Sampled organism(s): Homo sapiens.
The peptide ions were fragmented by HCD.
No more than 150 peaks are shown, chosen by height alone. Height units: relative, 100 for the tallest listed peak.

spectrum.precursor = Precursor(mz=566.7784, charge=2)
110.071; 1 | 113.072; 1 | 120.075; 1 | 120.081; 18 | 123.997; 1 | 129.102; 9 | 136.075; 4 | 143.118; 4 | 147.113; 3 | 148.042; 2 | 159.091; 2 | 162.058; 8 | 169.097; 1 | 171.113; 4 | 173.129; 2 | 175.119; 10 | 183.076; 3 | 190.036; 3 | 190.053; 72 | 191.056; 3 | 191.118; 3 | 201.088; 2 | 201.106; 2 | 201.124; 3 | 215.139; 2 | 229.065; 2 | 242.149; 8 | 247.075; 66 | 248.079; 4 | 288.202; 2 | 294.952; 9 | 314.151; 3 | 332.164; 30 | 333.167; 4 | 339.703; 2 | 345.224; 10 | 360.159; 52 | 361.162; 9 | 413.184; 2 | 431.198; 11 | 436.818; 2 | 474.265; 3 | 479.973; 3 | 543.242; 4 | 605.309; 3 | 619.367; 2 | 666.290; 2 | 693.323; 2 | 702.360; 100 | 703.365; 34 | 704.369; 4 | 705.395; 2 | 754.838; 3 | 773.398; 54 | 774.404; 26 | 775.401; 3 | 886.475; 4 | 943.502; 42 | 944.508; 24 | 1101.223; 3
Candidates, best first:
1) [+42.0106]-M[+15.9949]GLAPMEGIR (99%)
Formula: C47H81N13O15S2 | Monoisotopic mass: 1131.5417 Da | Explained intensity: 86% | Source protein: Agouti-related protein (AGRP, O00253) | Position in protein: 23-32 | Neutral mass: 1131.542 Da
Annotated peaks: y1 +R = 175.119, y2 +I = 288.202, y3 +G = 345.224, y4 +E = 474.265, y5 +M = 605.309, y6 +P = 702.360, y7 +A = 773.398, y8 +L = 886.475, y9 +G = 943.502, b1 +[+42.0106]-M[+15.9949] = 190.053, b2 +G = 247.075, b3 +L = 360.159, b4 +A = 431.198, b2-64 = 183.076, b2-18 = 229.065, b4-18 = 413.184, a1 = 162.058, a3 = 332.164, int(GL-28) = 143.118, int(AP) = 169.097, int(GL) = 171.113, int(GLA) = 242.149, b1 iso1 = 191.056, b2 iso1 = 248.079, a3 iso1 = 333.167, b3 iso1 = 361.162, y6 iso1 = 703.365, y6 iso2 = 704.369, y7 iso1 = 774.404, y7 iso2 = 775.401, y9 iso1 = 944.508